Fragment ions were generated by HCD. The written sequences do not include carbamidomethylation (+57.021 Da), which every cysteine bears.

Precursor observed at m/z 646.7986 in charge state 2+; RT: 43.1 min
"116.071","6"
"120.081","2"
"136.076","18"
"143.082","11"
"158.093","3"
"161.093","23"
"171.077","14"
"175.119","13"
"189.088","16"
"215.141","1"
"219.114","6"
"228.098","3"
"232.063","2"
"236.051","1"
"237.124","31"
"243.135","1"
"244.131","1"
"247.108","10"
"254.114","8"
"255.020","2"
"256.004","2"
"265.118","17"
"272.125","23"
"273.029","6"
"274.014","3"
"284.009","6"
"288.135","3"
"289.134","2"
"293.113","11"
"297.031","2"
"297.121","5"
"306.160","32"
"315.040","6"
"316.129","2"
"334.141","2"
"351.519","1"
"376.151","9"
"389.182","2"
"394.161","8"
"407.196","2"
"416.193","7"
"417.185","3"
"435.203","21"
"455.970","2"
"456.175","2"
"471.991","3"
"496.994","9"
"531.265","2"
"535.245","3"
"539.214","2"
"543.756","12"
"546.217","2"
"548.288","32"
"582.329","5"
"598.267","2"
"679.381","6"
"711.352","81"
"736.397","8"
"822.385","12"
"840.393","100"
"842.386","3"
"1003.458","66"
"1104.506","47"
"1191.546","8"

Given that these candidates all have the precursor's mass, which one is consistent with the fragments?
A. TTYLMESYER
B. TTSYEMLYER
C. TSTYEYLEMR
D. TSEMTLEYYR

Answer: C

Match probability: 99%
Assigned peaks: {"840.393": "y6", "711.352": "y5", "1003.458": "y7", "1104.506": "y8", "548.288": "y4", "306.160": "y2", "237.124": "TY-CO internal", "161.093": "a2", "272.125": "b3-H2O", "435.203": "y3", "136.076": "imm Y", "265.118": "TY internal", "189.088": "b2", "171.077": "b2-H2O", "175.119": "y1", "822.385": "y6-H2O", "543.756": "y8-H2O(2+)", "293.113": "YE internal", "247.108": "TY-H2O internal", "376.151": "TYE-H2O internal", "394.161": "TYE internal", "1191.546": "y9", "535.245": "EYLE internal", "158.093": "y1-NH3", "289.134": "y2-NH3", "456.175": "YEY internal", "531.265": "y4-NH3", "215.141": "LE-CO internal", "243.135": "LE internal"}